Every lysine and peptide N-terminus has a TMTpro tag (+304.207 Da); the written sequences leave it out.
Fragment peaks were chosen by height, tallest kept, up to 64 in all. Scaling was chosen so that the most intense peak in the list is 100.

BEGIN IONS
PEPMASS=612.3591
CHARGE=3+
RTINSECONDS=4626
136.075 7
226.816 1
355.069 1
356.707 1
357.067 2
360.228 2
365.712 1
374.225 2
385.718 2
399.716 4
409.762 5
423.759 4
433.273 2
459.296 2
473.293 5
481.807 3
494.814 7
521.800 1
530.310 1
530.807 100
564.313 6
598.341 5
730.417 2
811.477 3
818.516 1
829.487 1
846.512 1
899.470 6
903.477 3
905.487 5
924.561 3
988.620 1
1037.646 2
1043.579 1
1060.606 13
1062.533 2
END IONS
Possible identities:
1. GAMPHLLGGLPQIAR (fairly confident, 90%)
Modified residues: only the fixed ones; Matched intensity: 9%; Backbone bonds with an ion: 5 of 14; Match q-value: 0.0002; Source protein: Neuromedin U (Bd3607, Q6MHE2); Precursor neutral mass: 1834.055 Da; Stretches of unproven order: G1-A2, P4-H5, G8-R15
Peak annotations: 811.48 (y8), 924.56 (y9), 1037.65 (y10), 433.27 (b2), 564.31 (b3), 399.72 (b5++)

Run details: Sample from Bdellovibrio bacteriovorus HD100. Sample conditions: strain: HD100 and K-12 MG1655; material: cell pellet; genotype: wild type; medium: Ca/HEPES buffer. Proteins were cut into peptides with trypsin. The spectra were recorded on Orbitrap Fusion Lumos.